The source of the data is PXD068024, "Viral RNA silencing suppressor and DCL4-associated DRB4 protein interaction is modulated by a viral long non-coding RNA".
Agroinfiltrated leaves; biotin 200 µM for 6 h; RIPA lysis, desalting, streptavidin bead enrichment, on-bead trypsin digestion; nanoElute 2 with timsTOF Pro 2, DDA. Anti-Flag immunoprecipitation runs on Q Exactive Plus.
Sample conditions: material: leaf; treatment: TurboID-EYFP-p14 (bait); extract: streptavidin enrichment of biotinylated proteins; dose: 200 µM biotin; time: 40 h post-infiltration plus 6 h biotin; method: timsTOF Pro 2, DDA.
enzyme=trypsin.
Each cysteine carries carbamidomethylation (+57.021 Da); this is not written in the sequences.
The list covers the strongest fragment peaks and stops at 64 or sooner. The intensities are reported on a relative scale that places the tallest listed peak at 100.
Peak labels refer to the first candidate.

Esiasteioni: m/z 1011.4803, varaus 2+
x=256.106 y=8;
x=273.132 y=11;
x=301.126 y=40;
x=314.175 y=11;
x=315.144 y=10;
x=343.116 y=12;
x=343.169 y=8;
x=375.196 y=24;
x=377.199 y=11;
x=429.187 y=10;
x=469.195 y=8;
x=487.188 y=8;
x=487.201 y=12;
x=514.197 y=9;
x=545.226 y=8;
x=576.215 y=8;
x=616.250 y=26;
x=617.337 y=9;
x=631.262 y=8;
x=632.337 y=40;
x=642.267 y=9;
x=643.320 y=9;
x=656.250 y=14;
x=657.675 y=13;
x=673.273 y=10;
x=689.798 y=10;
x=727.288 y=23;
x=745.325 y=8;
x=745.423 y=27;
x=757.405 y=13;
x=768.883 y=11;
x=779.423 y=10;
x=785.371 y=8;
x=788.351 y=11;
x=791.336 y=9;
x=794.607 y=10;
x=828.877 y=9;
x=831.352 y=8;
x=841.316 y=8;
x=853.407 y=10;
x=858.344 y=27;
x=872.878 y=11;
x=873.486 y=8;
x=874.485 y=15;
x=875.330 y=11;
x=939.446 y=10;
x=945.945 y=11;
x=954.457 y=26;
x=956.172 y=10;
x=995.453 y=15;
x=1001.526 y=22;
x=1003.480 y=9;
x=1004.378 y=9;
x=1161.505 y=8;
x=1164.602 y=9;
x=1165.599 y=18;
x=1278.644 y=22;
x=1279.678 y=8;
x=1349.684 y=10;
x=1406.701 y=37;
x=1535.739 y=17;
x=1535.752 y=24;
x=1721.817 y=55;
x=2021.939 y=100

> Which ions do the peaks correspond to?
a2 273.132
b2 301.126
y3 375.196
b3-H2O 469.195
b3 487.201
b4 616.250
y6 632.337
b5-NH3 656.250
b5 673.273
b6-NH3 727.288
y7 745.423
b7-NH3 841.316
b7 858.344
y8 873.486
y16-NH3(2+) 945.945
y16(2+) 954.457
y9 1001.526
b8-NH3 1004.378
y10 1164.602
y11 1278.644
y12 1349.684
y13 1406.701
y14 1535.739
y15 1721.817
precursor 2021.939

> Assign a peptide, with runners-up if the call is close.
NWWEGANYQQLSAVEAR - 0.99

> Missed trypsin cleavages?
The peptide contains none.

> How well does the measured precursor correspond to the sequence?
Error in ppm: +3.4 (calculated m/z 1011.4768).

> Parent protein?
Xyloglucan endotransglucosylase/hydrolase (LOC104239360, A0A1U7XZ87, Nicotiana sylvestris), residues 244 to 260; it is shared, with other genes numbering 1.